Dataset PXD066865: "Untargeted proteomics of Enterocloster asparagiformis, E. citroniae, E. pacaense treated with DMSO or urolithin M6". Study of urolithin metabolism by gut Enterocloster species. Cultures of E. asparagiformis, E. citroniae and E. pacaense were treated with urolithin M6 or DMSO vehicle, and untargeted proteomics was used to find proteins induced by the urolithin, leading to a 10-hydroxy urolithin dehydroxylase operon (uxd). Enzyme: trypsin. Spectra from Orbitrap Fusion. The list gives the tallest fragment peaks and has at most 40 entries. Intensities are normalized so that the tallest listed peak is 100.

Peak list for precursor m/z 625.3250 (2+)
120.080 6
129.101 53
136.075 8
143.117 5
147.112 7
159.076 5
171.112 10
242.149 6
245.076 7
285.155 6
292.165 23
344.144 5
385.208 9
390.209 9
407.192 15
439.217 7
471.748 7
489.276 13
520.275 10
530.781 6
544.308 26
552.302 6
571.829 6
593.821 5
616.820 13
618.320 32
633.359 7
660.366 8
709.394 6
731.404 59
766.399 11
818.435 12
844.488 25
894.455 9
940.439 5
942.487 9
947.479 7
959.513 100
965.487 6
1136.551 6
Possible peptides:
1) LGNAQDVLYEK | 0.99
PTMs: none; Molecular formula: C55H88N14O19; Theoretical neutral mass: 1248.6350 Da; Error: +0.3 ppm; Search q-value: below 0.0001; From protein: DUF3696 domain-containing protein (CLOSTASPAR_00632, C0CUU3); Protein's organism: [Clostridium] asparagiforme; Neutral mass: 1248.635 Da; Order taken from the database: D6-V7, Y9-E10
Fragment ions: y1-H2O 129.101, immonium Y 136.075, a2 143.117, y1 147.112, b2 171.112, b3 285.155, y3 439.217, y4 552.302, precursor-NH3^2 616.820, y5-H2O 633.359, y6 766.399, y7 894.455, y8-H2O 947.479, y8 965.487, y10 1136.551
Further peaks fit a co-eluting peptide: YKDILEVTGGR [z=2] - b2 292.165, y4 390.209, b3 407.192, y5 489.276, b4 520.275, y6 618.320, y7 731.404, y8 844.488, y9 959.513